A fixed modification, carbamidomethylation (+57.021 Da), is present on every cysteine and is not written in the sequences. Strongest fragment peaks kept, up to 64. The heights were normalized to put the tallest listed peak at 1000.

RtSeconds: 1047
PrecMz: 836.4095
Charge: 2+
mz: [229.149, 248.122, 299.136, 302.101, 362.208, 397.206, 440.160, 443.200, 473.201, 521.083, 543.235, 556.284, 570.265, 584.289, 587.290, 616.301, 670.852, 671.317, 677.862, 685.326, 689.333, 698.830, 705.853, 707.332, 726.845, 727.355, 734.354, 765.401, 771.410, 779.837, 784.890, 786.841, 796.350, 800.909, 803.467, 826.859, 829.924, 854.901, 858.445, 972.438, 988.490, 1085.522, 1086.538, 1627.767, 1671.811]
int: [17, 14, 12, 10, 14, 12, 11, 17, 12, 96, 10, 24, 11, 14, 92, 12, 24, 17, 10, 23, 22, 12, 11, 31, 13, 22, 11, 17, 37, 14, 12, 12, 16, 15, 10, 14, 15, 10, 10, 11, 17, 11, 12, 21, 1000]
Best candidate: FADHLTESAIPEWR (strong, 90%)
Chemical formula: C76H110N20O23 | Monoisotopic mass: 1670.8053 Da | Error: -0.5 ppm | Explained intensity: 67% | Bonds covered: 6 of 13 | Species: Saccharomyces cerevisiae | Observed mass: 1670.804 Da | Residues whose order the peaks leave open: F1-A2, D3-T6, P11-R14
Ions assigned:
1671.811: p+
587.290: y4+
771.410: y6+
685.326: b6+
727.355: y12++
796.350: b7-H2O+
1085.522: b10+
570.265: y4-NH3+
972.438: b9+
858.445: y7+

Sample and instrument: The specimen is from Saccharomyces cerevisiae. Conditions of this sample: strain: BY4741; material: isolated vacuoles; genotype: wild type; time: stationary phase. Proteins were digested with trypsin. Instrument = timsTOF Pro.